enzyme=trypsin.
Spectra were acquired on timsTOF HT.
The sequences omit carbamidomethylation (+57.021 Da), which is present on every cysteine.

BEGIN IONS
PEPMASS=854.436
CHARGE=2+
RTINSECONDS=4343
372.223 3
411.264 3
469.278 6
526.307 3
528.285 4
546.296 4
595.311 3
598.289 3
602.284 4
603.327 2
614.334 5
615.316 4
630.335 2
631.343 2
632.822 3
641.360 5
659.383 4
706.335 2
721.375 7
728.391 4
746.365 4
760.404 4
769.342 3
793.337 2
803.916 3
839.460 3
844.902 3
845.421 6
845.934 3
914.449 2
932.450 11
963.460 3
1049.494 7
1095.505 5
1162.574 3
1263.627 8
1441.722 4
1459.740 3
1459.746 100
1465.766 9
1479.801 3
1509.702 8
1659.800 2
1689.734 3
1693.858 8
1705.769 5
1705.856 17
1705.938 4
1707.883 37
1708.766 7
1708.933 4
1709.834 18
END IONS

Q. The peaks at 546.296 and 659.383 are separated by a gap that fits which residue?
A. Subtraction gives 113.087, which matches the residue mass of leucine or isoleucine (L/I) (113.084).

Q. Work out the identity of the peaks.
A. {"y4": 372.223, "y5 +P": 469.278, "y6 +G": 526.307, "y8 +FS": 760.404, "y11 +SDS": 1049.494, "y12 +L": 1162.574, "y13 +T": 1263.627, "y15 +PV": 1459.740, "y16++ +F": 803.916, "b5": 546.296, "b6 +L": 659.383, "y7-H2O": 595.311, "y15-H2O": 1441.722, "y15-H2O++": 721.375, "b5-H2O": 528.285, "b6-H2O": 641.360, "b7-H2O": 728.391, "parent-H2O++": 845.421, "parent-NH3++": 845.934, "internal PVTL": 411.264}

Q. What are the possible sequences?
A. TFPVTLSDSFSGPGPAK [99%]

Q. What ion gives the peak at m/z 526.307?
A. Peak at m/z 526.307, assigned y6: the last 6 residues (GPGPAK), charge 1+.

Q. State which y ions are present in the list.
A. y4, y5, y6, y8, y11, y12, y13, y15 and y16.

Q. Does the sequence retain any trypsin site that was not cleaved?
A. No site was missed.

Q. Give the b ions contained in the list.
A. b5 and b6.